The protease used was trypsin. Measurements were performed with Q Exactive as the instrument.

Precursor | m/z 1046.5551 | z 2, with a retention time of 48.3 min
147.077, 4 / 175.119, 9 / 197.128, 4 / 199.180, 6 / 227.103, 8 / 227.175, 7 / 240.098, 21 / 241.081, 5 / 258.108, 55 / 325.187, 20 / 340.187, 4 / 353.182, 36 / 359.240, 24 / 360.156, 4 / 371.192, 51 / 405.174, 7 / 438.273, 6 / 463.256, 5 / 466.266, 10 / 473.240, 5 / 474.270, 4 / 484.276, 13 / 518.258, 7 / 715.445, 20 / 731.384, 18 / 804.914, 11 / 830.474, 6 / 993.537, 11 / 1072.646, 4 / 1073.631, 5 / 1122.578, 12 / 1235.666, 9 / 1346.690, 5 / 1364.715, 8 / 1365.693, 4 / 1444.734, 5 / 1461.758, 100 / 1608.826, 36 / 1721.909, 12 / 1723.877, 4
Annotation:
175.12: y1
359.24: y3
474.27: y4
715.45: y6
830.47: y7
993.54: y8
1122.58: y9
1235.67: y10
1364.72: y11
1461.76: y12
731.38: y12 2+
1608.83: y13
804.91: y13 2+
1721.91: y14
258.11: b2
371.19: b3
484.28: b4
1346.69: y11-H2O
1444.73: y12-NH3
240.10: b2-H2O
241.08: b2-NH3
353.18: b3-H2O
466.27: b4-H2O
199.18: internal II-CO
227.10: internal PE
227.18: internal II
340.19: internal PEI
Suggested sequence: EQIIFPEIEYDKIDALR, confident, 99%
Modifications: none
Calculated mass: 2091.0888 Da
Precursor error: +3.3 ppm
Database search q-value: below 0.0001
Order taken from the database: E1-Q2, K12-I13, A15-L16